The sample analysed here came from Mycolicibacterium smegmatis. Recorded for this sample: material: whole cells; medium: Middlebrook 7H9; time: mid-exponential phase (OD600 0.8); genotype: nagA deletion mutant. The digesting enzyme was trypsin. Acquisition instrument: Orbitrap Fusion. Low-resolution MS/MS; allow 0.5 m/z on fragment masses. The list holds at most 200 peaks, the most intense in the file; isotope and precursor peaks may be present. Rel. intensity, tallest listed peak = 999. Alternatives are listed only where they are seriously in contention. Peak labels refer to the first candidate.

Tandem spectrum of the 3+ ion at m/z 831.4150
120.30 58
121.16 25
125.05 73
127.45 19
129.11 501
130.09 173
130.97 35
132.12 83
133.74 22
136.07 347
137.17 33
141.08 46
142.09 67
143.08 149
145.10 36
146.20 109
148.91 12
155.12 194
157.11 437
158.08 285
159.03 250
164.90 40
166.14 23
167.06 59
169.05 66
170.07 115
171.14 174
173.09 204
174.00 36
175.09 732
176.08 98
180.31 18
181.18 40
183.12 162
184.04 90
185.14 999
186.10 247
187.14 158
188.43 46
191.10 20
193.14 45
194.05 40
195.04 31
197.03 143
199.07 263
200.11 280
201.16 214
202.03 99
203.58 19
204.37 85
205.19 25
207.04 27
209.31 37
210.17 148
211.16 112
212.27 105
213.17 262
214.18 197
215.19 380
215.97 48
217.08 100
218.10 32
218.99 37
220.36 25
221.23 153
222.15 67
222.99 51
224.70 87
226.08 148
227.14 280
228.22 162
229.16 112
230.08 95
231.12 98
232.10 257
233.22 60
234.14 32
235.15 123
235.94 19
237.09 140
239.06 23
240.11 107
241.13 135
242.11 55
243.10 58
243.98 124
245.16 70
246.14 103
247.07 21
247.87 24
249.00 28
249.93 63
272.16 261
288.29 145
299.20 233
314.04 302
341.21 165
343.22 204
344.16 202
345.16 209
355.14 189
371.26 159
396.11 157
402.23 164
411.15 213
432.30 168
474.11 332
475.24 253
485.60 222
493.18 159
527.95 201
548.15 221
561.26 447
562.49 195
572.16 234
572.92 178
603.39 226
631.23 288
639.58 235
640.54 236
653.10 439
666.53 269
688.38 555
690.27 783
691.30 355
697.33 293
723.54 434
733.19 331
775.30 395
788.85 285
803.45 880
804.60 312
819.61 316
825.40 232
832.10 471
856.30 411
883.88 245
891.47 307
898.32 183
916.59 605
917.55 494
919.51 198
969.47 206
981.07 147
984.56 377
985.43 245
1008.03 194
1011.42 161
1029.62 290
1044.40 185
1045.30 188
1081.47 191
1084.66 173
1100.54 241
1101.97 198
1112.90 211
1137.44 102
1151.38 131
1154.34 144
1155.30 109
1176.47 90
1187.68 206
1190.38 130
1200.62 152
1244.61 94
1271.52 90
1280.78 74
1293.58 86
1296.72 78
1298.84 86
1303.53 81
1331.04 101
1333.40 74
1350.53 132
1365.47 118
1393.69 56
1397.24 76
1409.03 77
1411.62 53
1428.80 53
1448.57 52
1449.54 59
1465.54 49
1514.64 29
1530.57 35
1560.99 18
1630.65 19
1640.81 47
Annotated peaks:
185.14 → b2
803.45 → y7
690.27 → y6
175.09 → y1
916.59 → y8
561.26 → y5
653.10 → b11^2
157.11 → a2 or y1-H2O
723.54 → b13-H2O^2
775.30 → b7
691.30 → y6 13C
136.07 → Imm-Y
474.11 → y4
733.19 → y13^2
804.60 → y7 13C
314.04 → b3
1029.62 → y9
788.85 → b14^2
1100.54 → y10
1187.68 → y11
1101.97 → b20^2
1350.53 → y12
1190.38 → y21^2
167.06 → b2-H2O
1465.54 → y13
181.18 → y3^2
Putative peptide: IAEFKADHDDYSAILLESLADR (99%)
Mods: none; Molecular formula: C110H170N28O38; Mass error: +0.0 ppm; Share of listed intensity explained: 30%; From protein: Methionine synthase (metH, A0QZX6); Order taken from the database: F4-D7, H8-D9